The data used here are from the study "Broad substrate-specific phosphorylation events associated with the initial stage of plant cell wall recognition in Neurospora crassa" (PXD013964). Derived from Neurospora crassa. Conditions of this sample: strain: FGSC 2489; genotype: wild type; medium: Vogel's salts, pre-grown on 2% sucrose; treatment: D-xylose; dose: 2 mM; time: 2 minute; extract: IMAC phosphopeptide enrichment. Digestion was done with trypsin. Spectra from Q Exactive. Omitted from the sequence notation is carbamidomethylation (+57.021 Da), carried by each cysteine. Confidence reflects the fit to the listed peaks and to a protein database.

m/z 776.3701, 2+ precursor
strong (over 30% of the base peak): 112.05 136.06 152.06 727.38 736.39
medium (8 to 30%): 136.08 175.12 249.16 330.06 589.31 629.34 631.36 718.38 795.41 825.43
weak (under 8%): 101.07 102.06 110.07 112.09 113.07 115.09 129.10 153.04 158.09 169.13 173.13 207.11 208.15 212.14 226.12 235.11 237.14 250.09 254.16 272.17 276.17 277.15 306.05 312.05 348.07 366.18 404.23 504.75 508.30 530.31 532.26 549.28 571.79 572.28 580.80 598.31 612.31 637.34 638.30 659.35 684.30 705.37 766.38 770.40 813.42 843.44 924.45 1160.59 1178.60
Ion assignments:
- y1+, 175.12
- y2+, 276.17
- y3+, 404.23
- y5+, 629.34
- y10++, 638.30
- b2+, 277.15
- b4+, 530.31
- b5+, 659.35
- y1-NH3+, 158.09
- y5-NH3+, 612.31
- y7-H3PO4+, 795.41
- y8-H3PO4+, 924.45
- y10-H3PO4++, 589.31
- b7-H3PO4+, 825.43
- b10-H3PO4+, 1178.60
- a2+, 249.16
- a5+, 631.36
- parent-H3PO4++, 727.38
- internal PQ, 226.12
- internal PR, 254.16
- imm(Q), 101.07
- imm(E), 102.06
- imm(R-NH3), 112.09
- imm(Y), 136.08
Potential peptides:
1. YIPREPS[+79.9663]PQQTR (99%)
Molecular formula: C64H103N20O23P | Calculated mass: 1550.7243 Da | Share of listed intensity explained: 52% | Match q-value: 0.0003 | Protein: PHD and RING finger domain-containing protein (NCU07561, Q7S1Z2) | Protein positions: 348-359 | Precursor neutral mass: 1550.726 Da | Stretches of unproven order: Y1-I2, P3-R4, P6-S7, P8-Q9